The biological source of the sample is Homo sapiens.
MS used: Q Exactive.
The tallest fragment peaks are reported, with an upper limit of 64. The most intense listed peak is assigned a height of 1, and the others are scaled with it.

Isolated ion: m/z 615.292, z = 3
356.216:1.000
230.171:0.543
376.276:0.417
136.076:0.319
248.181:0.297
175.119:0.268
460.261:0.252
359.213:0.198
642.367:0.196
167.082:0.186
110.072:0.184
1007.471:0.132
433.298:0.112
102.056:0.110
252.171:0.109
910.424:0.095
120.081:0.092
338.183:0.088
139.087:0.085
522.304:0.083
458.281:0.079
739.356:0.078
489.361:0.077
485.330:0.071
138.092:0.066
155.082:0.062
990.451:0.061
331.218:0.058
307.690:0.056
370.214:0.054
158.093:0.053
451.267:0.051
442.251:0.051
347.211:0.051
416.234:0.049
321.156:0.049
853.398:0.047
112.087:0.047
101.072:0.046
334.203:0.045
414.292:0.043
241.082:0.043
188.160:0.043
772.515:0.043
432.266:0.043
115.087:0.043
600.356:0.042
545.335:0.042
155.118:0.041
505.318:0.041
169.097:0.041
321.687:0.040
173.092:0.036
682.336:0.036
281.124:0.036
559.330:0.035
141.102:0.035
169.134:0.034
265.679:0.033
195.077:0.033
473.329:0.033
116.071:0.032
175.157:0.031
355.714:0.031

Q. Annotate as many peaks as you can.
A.
ion	m/z
tag ion	230.17
imm. Y	136.08
y1	175.12
b2	460.26
b1	359.21
b4-H3PO4	642.37
y9	1007.47
imm. E	102.06
y8	910.42
y2	338.18
y4	522.30
y6	739.36
y9-NH3	990.45
a1	331.22
y1-NH3	158.09
y3	451.27
b2-H2O	442.25
y2-NH3	321.16
y7	853.40
imm. R-NH3	112.09
a2	432.27
y5	682.34

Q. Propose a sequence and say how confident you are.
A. (tmt)-ETLS(ph)PPGNGC(cam)AIYR 0.99